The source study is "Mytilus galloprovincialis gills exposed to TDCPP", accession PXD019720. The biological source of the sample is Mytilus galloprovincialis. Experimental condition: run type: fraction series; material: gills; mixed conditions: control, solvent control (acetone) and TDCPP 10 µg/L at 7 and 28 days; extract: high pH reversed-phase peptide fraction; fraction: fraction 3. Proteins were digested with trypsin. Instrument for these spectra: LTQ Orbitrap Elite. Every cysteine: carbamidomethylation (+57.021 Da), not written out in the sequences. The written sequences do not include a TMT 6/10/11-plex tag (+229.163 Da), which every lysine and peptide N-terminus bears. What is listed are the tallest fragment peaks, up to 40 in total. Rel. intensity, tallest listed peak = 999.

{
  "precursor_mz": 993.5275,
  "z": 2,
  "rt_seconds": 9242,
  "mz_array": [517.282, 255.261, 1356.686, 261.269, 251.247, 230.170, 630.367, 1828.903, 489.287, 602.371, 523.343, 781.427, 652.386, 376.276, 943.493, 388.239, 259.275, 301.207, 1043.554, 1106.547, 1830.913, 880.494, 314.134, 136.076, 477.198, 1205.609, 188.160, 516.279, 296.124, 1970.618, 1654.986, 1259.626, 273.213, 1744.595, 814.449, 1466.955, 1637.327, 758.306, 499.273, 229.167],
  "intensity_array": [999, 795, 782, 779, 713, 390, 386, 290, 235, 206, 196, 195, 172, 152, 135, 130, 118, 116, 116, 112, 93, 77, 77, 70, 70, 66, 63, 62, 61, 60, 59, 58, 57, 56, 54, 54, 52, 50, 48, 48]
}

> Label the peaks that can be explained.
y(1) +K (376.28), y(2) +F (523.34), y(3) +E (652.39), y(4) +E (781.43), y(5) +V (880.49), y(6) +Y (1043.55), y(8) +SE (1259.63), y(9) +P (1356.69), b(1) +A (301.21), b(2) +S (388.24), b(3) +E (517.28), b(4) +I (630.37), b(6) +PS (814.45), b(7) +E (943.49), b(8) +Y (1106.55), b(9) +V (1205.61), b(3)-H2O (499.27), a(1) (273.21), a(3) (489.29), a(4) (602.37), int PSE-H2O (296.12), int PSE (314.13), int PSEY (477.20), imm Y (136.08), tag ion (230.17)

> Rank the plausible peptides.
{"ASEIPSEYVEEFK": "99%"}

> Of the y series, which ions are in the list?
y1, y2, y3, y4, y5, y6, y8 and y9.

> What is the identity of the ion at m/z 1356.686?
At m/z 1356.686 the ion is y(9), which denotes the last 9 residues (PSEYVEEFK), charge 1+.

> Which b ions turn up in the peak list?
b1, b2, b3, b4, b6, b7, b8 and b9.